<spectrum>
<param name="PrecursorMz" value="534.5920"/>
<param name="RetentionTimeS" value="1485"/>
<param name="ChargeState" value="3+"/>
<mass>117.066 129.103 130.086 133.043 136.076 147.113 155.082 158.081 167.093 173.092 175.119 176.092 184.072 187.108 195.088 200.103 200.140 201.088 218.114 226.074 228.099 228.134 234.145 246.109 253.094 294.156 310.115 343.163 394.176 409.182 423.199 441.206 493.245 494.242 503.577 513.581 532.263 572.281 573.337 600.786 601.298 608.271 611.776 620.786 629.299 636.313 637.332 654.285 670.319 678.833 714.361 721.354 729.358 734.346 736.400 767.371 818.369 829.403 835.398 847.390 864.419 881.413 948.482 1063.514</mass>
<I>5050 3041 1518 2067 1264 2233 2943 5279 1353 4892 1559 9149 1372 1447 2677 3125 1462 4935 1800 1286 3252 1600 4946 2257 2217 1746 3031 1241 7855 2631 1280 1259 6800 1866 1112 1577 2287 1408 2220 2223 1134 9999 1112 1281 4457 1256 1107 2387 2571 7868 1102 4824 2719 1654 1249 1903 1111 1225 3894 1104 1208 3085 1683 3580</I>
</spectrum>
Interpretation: [Carbamidomethyl]-STVGHDLNLDVC[Carbamidomethyl]SK (moderate)
Fragment assignments: y5 608.27; y12++ 678.83; y3 394.18; y4 493.25; a1 117.07; y2 234.15; y6 721.35; y11++ 629.30; y7 835.40; y9 1063.51; b2-H2O 228.10; b8 881.41; y1-H2O 129.10; GHD internal 310.12; y13++ 729.36; GH internal 195.09; VGHD internal 409.18; y12-NH3++ 670.32; b6 654.29; y9++ 532.26; b2 246.11; y1 147.11; y10++ 600.79; HD internal 253.09; imm C(cam) 133.04; b7 767.37; a2 218.11; VGH internal 294.16; y8 948.48; LN internal 228.13; y1-NH3 130.09; LN-CO internal 200.14; GH-CO internal 167.09; y11-NH3++ 620.79; GHDL internal 423.20; b8++ 441.21; DLN internal 343.16; y7-NH3 818.37

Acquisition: Recorded for this sample: method: data-dependent acquisition. Protein digestion was performed with trypsin. Spectra were acquired by HCD fragmentation.